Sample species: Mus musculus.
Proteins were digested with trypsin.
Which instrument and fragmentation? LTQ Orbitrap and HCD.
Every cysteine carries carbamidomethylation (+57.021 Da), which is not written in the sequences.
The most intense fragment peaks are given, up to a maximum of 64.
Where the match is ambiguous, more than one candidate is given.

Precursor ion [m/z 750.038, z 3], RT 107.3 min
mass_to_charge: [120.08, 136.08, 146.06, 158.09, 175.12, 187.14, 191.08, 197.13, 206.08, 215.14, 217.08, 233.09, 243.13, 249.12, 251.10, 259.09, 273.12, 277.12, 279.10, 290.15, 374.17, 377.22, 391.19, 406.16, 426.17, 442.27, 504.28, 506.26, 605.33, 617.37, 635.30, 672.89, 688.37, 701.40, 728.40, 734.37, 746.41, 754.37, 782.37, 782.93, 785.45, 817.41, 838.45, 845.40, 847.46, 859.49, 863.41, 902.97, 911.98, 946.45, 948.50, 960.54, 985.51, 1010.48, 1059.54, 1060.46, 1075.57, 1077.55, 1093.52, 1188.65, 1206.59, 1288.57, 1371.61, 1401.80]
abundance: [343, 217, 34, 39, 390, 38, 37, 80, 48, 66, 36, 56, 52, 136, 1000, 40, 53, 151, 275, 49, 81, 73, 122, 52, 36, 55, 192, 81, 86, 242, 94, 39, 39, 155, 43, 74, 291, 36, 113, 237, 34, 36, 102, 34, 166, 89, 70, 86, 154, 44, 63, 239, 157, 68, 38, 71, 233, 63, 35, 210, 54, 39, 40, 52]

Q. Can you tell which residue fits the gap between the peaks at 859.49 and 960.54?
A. The interval measures 101.05 and matches threonine (T), residue mass 101.05.

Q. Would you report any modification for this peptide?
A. Yes, the peptide bears dimethylation on K8.

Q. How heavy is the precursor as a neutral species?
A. 2247.092 Da [(m/z − 1.00728) × 3].

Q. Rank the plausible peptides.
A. DYFEEYGK(+28.03)IDTIEIITDR
Probability correct: 90%

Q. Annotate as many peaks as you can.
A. a2 (251.10), y1 (175.12), imm. F (120.08), y6 (746.41), b2 (279.10), y5 (617.37), y8 (960.54), y13(2+) (782.93), y9 (1075.57), imm. Y (136.08), y10 (1188.65), y4 (504.28), y14(2+) (847.46), y16(2+) (985.51), y12(2+) (701.40), y15(2+) (911.98), internal FE (277.12), internal FE-CO (249.12), y3 (391.19), y14-H2O(2+) (838.45), y7 (859.49), y15-H2O(2+) (902.97), internal EYGK(+28.03) (506.26), y3-NH3 (374.17), internal TI-H2O (197.13), internal YGK(+28.03) (377.22), b8 (1060.46), internal TI (215.14), internal GK(+28.03)ID (442.27), y2-NH3 (273.12), internal FEE (406.16), y12 (1401.80), internal IE (243.13), y2 (290.15), b11-H2O (1371.61), y11(2+) (672.89), b10 (1288.57), y1-NH3 (158.09), internal TI-CO (187.14), internal DT (217.08), b3 (426.17)

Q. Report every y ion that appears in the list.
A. y1, y2, y3, y4, y5, y6, y7, y8, y9, y10, y11, y12, y13, y14, y15 and y16.

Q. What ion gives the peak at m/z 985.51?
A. Identity of m/z 985.51: y16(2+) - the last 16 residues (FEEYGKIDTIEIITDR), charge 2+.

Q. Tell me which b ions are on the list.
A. b2, b3, b8 and b10.